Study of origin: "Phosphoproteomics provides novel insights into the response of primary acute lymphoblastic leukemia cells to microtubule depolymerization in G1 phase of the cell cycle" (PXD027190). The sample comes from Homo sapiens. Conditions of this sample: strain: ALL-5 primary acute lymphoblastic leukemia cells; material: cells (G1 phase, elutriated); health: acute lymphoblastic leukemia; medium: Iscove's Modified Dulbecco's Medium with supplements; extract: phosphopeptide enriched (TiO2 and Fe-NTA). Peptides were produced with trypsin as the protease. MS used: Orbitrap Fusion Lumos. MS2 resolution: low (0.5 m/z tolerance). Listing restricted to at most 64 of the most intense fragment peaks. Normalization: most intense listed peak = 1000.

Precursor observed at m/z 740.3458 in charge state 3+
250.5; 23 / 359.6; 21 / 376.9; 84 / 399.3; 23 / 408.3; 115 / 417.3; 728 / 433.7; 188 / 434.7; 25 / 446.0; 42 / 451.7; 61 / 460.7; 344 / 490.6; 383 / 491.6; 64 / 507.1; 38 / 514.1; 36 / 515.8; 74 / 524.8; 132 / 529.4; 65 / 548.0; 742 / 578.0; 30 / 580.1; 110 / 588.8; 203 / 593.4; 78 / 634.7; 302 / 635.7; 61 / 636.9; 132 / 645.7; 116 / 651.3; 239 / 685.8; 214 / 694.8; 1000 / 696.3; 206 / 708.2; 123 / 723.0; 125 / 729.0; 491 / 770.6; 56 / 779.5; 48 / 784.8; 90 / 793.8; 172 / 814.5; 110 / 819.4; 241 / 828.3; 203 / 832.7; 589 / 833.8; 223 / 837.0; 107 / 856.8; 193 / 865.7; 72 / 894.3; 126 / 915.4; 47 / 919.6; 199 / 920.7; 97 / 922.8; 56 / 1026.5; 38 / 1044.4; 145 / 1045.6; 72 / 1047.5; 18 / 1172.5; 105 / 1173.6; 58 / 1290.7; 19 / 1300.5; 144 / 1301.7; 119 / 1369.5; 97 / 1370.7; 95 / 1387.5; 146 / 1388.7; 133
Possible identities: {"(+229.16)-SQS(+79.97)SDTEQQSPTSGGGK(+229.16)": "45%", "(+229.16)-SQSS(+79.97)DTEQQSPTSGGGK(+229.16)": "30%", "(+229.16)-S(+79.97)QSSDTEQQSPTSGGGK(+229.16)": "15%", "(+229.16)-SQSSDT(+79.97)EQQSPTSGGGK(+229.16)": "5%"}
Positional isomers that this scan does not fully resolve.
Precursor neutral mass: 2218.016 Da
Peak identities, assuming the first: 417.3 (a2), 460.7 (y8 2+), 490.6 (y3), 491.6 (y3 isotope), 529.4 (y4-H2O), 578.0 (b8-H2O 2+), 634.7 (y5), 635.7 (y5 isotope), 645.7 (b10-H3PO4 2+), 694.8 (b10 2+), 793.8 (b12 2+), 814.5 (b5 or y7-H2O), 832.7 (y7), 833.8 (y7 isotope), 837.0 (b13 2+), 856.8 (b14-H2O 2+), 865.7 (b14 2+), 894.3 (b15 2+), 915.4 (b6), 919.6 (y8), 920.7 (y8 isotope), 1026.5 (b7-H2O), 1044.4 (b7), 1045.6 (b7 isotope), 1047.5 (y9), 1172.5 (b8), 1173.6 (b8 isotope), 1300.5 (b9), 1301.7 (b9 isotope), 1387.5 (b10)